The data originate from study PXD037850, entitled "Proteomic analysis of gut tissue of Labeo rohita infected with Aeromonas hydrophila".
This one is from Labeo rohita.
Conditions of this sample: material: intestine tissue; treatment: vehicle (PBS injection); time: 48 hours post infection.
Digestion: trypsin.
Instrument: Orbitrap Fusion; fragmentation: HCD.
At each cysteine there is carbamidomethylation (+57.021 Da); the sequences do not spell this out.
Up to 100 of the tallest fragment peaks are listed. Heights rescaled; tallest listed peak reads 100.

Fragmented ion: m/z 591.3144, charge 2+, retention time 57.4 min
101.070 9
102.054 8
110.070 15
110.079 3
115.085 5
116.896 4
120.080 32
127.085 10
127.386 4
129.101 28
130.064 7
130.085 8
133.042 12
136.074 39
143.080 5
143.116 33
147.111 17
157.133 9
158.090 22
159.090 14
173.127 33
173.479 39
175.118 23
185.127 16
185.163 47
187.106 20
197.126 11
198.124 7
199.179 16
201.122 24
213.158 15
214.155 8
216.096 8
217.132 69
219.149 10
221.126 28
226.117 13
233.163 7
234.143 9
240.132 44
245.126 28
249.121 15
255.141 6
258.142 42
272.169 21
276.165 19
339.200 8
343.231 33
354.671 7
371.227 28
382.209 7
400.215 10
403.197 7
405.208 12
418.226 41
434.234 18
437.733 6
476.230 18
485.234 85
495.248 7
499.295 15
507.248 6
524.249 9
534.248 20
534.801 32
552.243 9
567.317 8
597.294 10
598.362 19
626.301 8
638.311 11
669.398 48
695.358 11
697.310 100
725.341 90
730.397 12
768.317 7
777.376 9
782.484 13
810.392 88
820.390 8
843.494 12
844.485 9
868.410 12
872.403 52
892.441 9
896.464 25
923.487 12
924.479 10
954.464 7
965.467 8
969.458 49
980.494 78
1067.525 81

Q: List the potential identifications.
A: LVPFSGYPSSK
Probability: 99%

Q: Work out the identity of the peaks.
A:
ion	m/z
y1+	147.111
y2+	234.143
y4+	418.226
y6+	638.311
y7+	725.341
y8+	872.403
y9+	969.458
y9++	485.234
b2+	213.158
y1-H2O+	129.101
y1-NH3+	130.085
y4-H2O+	400.215
y9-H2O++	476.230
a2+	185.163
internal-PFSGY	552.243
Imm-F	120.080
Imm-Y	136.074
Probably mixed in: ISGLIYEETR [z=2] - y1+ 175.118, b2+ 201.122, b3+ 258.142, y2+ 276.165, b4+ 371.227, y3+ 405.208, y4+ 534.248, y5+ 697.310, y6+ 810.392, y8+ 980.494, y9+ 1067.525